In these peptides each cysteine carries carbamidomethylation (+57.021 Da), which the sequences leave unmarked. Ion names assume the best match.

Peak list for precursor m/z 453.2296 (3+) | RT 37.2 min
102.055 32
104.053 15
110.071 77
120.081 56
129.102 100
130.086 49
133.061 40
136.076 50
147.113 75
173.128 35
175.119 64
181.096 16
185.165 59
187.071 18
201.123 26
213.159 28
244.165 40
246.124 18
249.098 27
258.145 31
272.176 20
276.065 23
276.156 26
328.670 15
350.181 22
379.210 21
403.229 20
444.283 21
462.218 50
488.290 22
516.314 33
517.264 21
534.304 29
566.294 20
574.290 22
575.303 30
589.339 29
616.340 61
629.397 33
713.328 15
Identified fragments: y1 +K at 147.113; y2 +E at 276.156; y4 +GE at 462.218; y5 +L at 575.303; b3 +LQH at 379.210; y1-H2O at 129.102; y1-NH3 at 130.086; y2-H2O at 258.145; imm E at 102.055; imm H at 110.071; imm F at 120.081
Best candidate: LQHFQELGEEK, probability 99%
Mods: none
Molecular formula: C60H92N16O20
Calculated mass: 1356.6674 Da
Precursor mass error: -0.3 ppm
Explained intensity: 39%
Source protein: Golgin subfamily A member 4 (GOLGA4, Q13439)
Taxon: Homo sapiens
Residues whose order the peaks leave open: L1-H3, F4-E6, G8-E9

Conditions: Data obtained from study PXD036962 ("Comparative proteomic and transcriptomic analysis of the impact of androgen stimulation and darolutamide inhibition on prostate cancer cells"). Biological source: Homo sapiens. Conditions of this sample: strain: VCaP; material: prostate cancer cell line. Enzyme: trypsin. Peptides were fragmented with HCD and the spectra were recorded on Q Exactive Plus.